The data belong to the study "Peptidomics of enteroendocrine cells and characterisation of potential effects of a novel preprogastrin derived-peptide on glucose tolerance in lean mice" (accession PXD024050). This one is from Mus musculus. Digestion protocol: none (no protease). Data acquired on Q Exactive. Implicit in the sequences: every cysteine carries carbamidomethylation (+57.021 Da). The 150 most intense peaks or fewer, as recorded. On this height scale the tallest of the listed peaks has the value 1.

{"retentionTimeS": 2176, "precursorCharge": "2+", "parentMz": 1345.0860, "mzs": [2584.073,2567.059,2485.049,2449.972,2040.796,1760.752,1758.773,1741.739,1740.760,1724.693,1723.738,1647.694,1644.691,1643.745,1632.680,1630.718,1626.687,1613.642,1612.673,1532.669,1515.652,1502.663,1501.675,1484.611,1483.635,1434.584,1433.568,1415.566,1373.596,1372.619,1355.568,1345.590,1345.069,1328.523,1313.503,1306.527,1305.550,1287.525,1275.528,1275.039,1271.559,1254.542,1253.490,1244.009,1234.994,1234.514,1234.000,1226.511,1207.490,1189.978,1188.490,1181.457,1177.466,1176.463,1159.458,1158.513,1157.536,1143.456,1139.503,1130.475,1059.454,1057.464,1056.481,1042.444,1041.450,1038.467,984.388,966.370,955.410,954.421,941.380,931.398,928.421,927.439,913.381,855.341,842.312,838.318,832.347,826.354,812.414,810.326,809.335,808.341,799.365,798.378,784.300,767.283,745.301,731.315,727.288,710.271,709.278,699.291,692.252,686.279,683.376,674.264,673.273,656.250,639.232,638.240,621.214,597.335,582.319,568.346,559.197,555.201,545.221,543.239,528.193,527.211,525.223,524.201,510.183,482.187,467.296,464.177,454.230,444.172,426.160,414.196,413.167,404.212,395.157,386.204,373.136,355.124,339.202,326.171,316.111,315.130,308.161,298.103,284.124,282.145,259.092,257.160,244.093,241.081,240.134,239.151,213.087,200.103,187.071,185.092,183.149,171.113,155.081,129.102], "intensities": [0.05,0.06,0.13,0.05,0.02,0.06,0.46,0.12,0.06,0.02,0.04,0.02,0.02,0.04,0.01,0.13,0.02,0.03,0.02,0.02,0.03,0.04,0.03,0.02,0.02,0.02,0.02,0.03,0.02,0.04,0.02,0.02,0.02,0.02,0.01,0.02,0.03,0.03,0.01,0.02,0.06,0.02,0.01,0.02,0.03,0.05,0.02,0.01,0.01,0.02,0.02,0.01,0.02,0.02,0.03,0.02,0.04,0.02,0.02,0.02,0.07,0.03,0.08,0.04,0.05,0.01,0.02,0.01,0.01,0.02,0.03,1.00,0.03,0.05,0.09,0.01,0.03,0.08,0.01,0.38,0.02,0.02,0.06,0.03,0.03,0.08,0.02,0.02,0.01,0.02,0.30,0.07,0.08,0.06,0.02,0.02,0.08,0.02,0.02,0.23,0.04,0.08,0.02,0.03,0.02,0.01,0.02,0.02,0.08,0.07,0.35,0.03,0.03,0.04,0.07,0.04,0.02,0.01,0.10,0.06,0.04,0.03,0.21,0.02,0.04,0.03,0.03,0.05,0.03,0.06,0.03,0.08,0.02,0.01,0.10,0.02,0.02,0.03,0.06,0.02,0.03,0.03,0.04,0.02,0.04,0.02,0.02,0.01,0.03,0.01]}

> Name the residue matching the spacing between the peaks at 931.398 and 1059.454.
The distance between the peaks is 128.056, which fits the residue mass of glutamine (Q), 128.059.

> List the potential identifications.
* DPIQKTDEETNTEEQPGEEDQAVS	99%

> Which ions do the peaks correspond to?
155.081 (int PG), 171.113 (int AV), 185.092 (a2), 187.071 (int GE), 200.103 (int QA), 213.087 (b2), 241.081 (int EE-18), 244.093 (int DQ), 257.160 (int QK), 259.092 (int EE), 284.124 (int PGE), 298.103 (int GEE-18), 308.161 (b3-18), 315.130 (int DQA), 316.111 (int GEE), 326.171 (b3), 339.202 (int PIQ), 355.124 (int EDQ-18), 373.136 (int EDQ), 386.204 (y4-18), 404.212 (y4), 413.167 (int PGEE), 414.196 (int DQAV), 444.172 (int EDQA), 454.230 (b4), 467.296 (int PIQK), 528.193 (int PGEED), 568.346 (int PIQKT), 582.319 (b5), 656.250 (int PGEEDQ), 683.376 (b6), 913.381 (y9-18), 927.439 (b8), 928.421 (b16(2+)), 931.398 (y9), 1038.467 (b9-18), 1041.450 (y10-18), 1056.481 (b9), 1059.454 (y10), 1139.503 (b10-18), 1157.536 (b10), 1188.490 (y11), 1207.490 (b21(2+)), 1234.000 (b22-18(2+)), 1234.514 (b22-17(2+)), 1254.542 (b11-17), 1271.559 (b11), 1372.619 (b12), 1483.635 (b13-18), 1484.611 (b13-17), 1501.675 (b13), 1612.673 (b14-18), 1630.718 (b14), 1740.760 (b15-18), 1741.739 (b15-17), 1758.773 (b15), 2485.049 (b22), 2567.059 (b23-17), 2584.073 (b23)

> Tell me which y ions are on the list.
y4, y9, y10 and y11.

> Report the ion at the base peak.
mz=931.398; ion=y9; description=the last 9 residues (PGEEDQAVS), charge 1+

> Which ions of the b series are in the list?
b2, b3, b4, b5, b6, b8, b9, b10, b11, b12, b13, b14, b15, b16, b21, b22 and b23.